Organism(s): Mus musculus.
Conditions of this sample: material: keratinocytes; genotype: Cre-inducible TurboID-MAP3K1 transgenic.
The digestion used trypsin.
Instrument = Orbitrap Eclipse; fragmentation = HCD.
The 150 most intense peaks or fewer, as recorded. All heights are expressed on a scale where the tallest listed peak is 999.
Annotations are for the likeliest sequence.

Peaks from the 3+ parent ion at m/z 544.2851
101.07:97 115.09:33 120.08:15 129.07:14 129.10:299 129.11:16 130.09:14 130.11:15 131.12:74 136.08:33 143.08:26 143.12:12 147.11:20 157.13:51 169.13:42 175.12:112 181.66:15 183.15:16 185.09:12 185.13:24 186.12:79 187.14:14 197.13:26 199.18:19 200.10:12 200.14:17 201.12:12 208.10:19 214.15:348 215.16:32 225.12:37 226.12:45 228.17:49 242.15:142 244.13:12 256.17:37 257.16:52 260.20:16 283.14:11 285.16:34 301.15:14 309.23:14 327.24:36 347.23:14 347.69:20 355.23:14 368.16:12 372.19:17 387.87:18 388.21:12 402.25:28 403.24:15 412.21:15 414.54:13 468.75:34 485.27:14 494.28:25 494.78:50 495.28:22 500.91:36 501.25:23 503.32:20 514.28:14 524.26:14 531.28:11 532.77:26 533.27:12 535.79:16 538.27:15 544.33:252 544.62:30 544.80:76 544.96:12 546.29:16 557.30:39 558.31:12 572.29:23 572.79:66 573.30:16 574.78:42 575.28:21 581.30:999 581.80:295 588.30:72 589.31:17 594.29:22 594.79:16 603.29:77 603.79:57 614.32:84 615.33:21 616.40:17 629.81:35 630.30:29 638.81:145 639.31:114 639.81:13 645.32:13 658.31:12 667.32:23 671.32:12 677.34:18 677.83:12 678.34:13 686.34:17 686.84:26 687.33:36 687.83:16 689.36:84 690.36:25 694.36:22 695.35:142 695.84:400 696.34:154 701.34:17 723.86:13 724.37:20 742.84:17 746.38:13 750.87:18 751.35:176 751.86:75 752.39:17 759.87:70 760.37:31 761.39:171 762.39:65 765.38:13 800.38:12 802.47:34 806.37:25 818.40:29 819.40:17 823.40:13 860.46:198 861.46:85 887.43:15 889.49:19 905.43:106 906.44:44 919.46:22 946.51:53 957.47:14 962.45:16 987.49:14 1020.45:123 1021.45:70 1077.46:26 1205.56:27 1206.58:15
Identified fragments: y1 = 175.12, y3 = 402.25, y5 = 588.30, y6 = 689.36, y7 = 818.40, y8 = 905.43, y9 = 1020.45, y10++ = 574.78, y11++ = 603.29, y12++ = 638.81, y13++ = 695.35, b1 = 129.07, b2 = 242.15, b3 = 355.23, y7-H2O = 800.38, y8-H2O = 887.43, y11-H2O++ = 594.29, y12-H2O++ = 629.81, y13-H2O++ = 686.34, y13-NH3++ = 686.84, a1 = 101.07, a2 = 214.15, a3 = 327.24, internal AGK = 257.16, internal GKD = 301.15, internal AGKD = 372.19, immonium R = 129.11, a2 isotope = 215.16, y10++ isotope = 575.28, y5 isotope = 589.31, y11-H2O++ isotope = 594.79, y11++ isotope = 603.79, y12-H2O++ isotope = 630.30, y12++ isotope = 639.31, y12++ 2nd isotope = 639.81, y6 isotope = 690.36, y7 isotope = 819.40, y8 isotope = 906.44, y9 isotope = 1021.45
Peptide: [+57.0215]-ALLAGKDSETGENIR
Assignment confidence: 0.80
Observed mass: 1629.833 Da